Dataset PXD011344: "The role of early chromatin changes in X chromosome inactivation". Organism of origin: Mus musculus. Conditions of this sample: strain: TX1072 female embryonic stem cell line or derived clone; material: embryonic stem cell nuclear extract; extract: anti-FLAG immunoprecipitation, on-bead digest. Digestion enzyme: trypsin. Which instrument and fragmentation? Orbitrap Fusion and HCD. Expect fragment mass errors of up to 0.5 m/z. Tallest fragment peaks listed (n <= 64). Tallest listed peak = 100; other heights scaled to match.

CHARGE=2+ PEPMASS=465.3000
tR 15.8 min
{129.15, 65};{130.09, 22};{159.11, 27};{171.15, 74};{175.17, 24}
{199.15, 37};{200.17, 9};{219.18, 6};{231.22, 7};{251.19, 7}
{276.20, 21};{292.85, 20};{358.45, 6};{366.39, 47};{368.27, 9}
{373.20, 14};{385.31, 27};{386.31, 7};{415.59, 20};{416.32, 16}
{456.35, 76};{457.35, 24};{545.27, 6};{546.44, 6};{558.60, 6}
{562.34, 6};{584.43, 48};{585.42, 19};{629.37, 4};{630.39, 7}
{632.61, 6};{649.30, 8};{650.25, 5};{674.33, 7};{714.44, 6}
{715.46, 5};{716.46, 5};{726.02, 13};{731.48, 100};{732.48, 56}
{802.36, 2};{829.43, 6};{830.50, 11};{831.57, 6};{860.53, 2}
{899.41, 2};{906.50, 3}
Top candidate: VVFKAPIR (firm, 99%)
Modified residues: none
Formula: C45H76N12O9
Monoisotopic mass: 928.5858 Da
Precursor mass error: -0.4 ppm
Matched intensity: 55%
Bond coverage: 5 of 7
From protein: Coronin-2B (Coro2b, Q8BH44)
Protein positions: 407-414
Organism: Mus musculus
Marked peaks: 171.15 a_2 | 175.17 y_1 | 199.15 b_2 | 292.85 y_5 2+ | 366.39 y_6 2+ | 368.27 y_3-NH3 | 385.31 y_3 | 386.31 y_3 M+1 | 545.27 b_5 | 584.43 y_5 | 585.42 y_5 M+1 | 714.44 y_6-NH3 | 731.48 y_6 | 732.48 y_6 M+1 | 830.50 y_7 | 831.57 y_7 M+1